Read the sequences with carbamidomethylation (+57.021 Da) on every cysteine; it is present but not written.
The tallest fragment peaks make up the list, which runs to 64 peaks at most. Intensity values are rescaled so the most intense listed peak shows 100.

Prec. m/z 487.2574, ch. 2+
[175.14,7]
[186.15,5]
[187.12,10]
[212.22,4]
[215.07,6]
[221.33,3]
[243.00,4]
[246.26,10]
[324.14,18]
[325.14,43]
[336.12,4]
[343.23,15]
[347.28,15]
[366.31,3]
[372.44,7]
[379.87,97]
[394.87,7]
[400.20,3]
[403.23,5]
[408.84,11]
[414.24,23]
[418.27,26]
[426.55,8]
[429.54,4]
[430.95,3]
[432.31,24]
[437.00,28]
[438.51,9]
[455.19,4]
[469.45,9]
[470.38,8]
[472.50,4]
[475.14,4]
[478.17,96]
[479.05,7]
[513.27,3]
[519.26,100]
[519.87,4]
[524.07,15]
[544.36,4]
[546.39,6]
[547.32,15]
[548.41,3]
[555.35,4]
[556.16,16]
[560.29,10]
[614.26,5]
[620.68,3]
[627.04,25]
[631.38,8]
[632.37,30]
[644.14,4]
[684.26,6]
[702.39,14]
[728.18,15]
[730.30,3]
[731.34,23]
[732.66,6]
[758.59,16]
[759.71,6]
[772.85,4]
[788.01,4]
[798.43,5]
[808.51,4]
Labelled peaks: 175.14 [y1 +R] | 246.26 [y2 +A] | 347.28 [y3 +T] | 418.27 [y4 +A] | 560.29 [y6 +AA] | 631.38 [y7 +A] | 702.39 [y8 +A] | 343.23 [b4] | 414.24 [b5 +A] | 556.16 [b7 +AA] | 728.18 [b9 +AT] | 400.20 [y4-H2O] | 614.26 [y7-NH3] | 325.14 [b4-H2O] | 478.17 [precursor-H2O 2+]
Candidate: [Acetyl]-ASAAAAAATAR
Confidence in the match: confident, 99%
Modified residues: acetylation on the N-terminus
Bond coverage: 7 of 10
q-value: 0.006
Order taken from the database: A1-A3

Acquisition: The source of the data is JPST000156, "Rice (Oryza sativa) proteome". The sample originates from Oryza sativa. Digest: trypsin. Instrument | LTQ Orbitrap. Fragment m/z values are accurate only to about 0.5.